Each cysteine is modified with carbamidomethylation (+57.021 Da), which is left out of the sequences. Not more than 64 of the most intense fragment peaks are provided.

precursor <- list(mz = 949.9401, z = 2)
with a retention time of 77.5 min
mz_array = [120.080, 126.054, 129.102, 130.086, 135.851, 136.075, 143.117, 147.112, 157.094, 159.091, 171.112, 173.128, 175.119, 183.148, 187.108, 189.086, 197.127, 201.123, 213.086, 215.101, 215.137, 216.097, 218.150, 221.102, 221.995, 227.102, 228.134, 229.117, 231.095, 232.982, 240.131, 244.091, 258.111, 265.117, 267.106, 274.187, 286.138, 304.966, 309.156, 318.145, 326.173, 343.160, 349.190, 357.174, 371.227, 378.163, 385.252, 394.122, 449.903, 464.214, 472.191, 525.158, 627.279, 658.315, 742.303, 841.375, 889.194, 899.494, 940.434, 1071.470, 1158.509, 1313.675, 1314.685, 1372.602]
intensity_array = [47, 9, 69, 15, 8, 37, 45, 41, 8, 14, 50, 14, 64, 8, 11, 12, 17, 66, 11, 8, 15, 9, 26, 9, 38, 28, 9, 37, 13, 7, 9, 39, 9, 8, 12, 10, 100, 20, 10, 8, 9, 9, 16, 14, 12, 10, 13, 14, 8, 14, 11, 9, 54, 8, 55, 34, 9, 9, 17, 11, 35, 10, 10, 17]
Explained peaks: b3 286.138, y1-H2O 129.102, y2-NH3 201.123, y6 742.303, y5 627.279, b2 171.112, a2 143.117, y1 147.112, internal-QD 244.091, internal-ID 229.117, imm(Y) 136.075, y10 1158.509, y7 841.375, y2 218.150, y8 940.434, y12 1372.602, y3 349.190, y1-NH3 130.086, internal-DIQ 357.174, internal-N[Deamidated]YD 394.122, y4 464.214, internal-VS 187.108, y9 1071.470, internal-VN[Deamidated]Y 378.163, internal-QDV 343.160, internal-N[Deamidated]YDM 525.158, internal-QD-CO 216.097, internal-DV 215.101, internal-VSM 318.145
Suggested sequence: GIDIQDVSMVVN[Deamidated]YDMAK
Reliability: confident, 99%
Calculated mass: 1897.8802 Da | Precursor error: -7.6 ppm | Explained intensity: 63% | Bonds covered: 13 of 16 | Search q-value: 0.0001 | Protein: Probable ATP-dependent RNA helicase DDX23 (Ddx23, D3Z0M9) | Residues: 726-742 | Taxon: Mus musculus | Precursor neutral mass: 1897.866 Da

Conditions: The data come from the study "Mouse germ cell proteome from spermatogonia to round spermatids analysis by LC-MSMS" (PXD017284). The sample under study is from Mus musculus. Recorded for this sample: material: male germ cells; fraction: fraction 1. Proteins were digested with trypsin. Instrument = Q Exactive HF; fragmentation = HCD.